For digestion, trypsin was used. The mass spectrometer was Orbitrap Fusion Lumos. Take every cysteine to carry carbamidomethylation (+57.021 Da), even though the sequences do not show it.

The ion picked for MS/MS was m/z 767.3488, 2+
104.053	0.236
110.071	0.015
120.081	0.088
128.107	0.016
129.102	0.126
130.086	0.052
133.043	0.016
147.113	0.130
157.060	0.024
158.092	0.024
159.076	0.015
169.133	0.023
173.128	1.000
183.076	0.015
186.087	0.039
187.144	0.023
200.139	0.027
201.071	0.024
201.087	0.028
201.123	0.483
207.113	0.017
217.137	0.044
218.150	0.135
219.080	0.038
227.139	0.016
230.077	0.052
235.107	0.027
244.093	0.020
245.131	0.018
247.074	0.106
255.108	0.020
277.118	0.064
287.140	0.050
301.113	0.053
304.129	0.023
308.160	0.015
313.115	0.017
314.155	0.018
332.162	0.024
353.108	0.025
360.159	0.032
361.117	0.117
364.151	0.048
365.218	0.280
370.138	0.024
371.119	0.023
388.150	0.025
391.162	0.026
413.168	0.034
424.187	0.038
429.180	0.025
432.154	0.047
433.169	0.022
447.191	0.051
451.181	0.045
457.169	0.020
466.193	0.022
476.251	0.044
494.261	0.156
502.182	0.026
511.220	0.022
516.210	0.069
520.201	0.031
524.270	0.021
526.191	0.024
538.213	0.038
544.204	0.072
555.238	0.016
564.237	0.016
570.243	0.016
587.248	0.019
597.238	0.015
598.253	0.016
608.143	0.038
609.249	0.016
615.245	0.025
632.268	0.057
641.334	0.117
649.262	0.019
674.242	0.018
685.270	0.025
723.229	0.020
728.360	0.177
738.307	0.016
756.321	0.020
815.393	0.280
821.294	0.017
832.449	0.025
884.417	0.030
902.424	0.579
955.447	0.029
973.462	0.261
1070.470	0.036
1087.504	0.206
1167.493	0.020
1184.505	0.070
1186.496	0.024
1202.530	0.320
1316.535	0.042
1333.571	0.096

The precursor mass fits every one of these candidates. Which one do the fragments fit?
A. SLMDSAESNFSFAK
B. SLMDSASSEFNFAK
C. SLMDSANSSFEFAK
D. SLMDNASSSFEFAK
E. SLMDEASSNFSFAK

D.

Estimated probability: 99%
Identified fragments: 173.128 is a2 | 902.424 is y8 | 201.123 is b2 | 1202.530 is y11 | 365.218 is y3 | 815.393 is y7 | 973.462 is y9 | 104.053 is imm. M | 1087.504 is y10 | 728.360 is y6 | 494.261 is y4 | 218.150 is y2 | 147.113 is y1 | 129.102 is y1-H2O | 641.334 is y5 | 361.117 is internal-MDN | 247.074 is internal-MD | 1333.571 is y12 | 120.081 is imm. F | 544.204 is b5-NH3 | 277.118 is internal-FE | 632.268 is b6 | 301.113 is internal-DNA | 230.077 is internal-DN | 130.086 is y1-NH3 | 447.191 is b4 | 364.151 is internal-SFE | 432.154 is internal-MDNA | 451.181 is internal-SSFE | 217.137 is internal-LM-CO | 476.251 is y4-H2O | 1316.535 is b12 | 186.087 is internal-NA | 219.080 is internal-MD-CO | 424.187 is internal-FEF | 1070.470 is y10-NH3 | 360.159 is internal-LMD | 884.417 is y8-H2O | 955.447 is y9-H2O | 235.107 is internal-SF | 200.139 is y2-H2O | 429.180 is b4-H2O | 615.245 is b6-NH3 | 158.092 is internal-NA-CO | 332.162 is b3 | 511.220 is internal-SFEF | 245.131 is internal-LM | 314.155 is b3-H2O | 207.113 is internal-SF-CO | 159.076 is internal-AS